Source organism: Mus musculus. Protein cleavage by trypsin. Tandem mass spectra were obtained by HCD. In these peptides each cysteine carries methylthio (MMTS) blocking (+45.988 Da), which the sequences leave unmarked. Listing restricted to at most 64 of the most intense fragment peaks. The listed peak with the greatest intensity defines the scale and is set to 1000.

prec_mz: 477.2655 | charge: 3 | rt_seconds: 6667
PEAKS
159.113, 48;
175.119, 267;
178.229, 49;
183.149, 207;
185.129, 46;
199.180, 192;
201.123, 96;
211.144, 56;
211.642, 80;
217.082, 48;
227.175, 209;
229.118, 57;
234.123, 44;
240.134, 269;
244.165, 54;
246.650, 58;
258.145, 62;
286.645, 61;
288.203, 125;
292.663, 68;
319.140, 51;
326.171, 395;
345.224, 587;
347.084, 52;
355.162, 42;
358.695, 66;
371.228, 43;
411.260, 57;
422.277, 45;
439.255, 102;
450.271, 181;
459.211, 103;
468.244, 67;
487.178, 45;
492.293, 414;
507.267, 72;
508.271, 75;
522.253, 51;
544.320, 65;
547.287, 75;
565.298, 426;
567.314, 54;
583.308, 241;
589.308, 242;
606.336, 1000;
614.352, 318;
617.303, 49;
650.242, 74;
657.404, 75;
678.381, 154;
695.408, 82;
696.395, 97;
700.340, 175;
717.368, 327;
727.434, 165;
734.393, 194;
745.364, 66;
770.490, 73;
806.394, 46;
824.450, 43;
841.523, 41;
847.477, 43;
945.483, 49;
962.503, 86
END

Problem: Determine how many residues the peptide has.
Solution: The peptide is 12 residues long.

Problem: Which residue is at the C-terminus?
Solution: Arginine, symbol R.

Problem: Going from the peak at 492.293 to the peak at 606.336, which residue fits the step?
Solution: Here the gap is 114.043, a match for asparagine (N) with its residue mass of 114.043.

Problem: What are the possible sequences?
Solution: EKPIDLQNFGLR
Reliability: firm, 99%

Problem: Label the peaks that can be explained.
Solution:
* 175.119 = y1
* 288.203 = y2
* 345.224 = y3
* 492.293 = y4
* 246.650 = y4^2
* 606.336 = y5
* 734.393 = y6
* 847.477 = y7
* 962.503 = y8
* 258.145 = b2
* 583.308 = b5
* 696.395 = b6
* 824.450 = b7
* 589.308 = y5-17
* 717.368 = y6-17
* 945.483 = y8-17
* 240.134 = b2-18
* 450.271 = b4-18
* 565.298 = b5-18
* 678.381 = b6-18
* 183.149 = int. PI-28
* 201.123 = int. ID-28
* 211.144 = int. PI
* 229.118 = int. ID
* 319.140 = int. NFG
* 326.171 = int. PID
* 439.255 = int. PIDL
* 567.314 = int. PIDLQ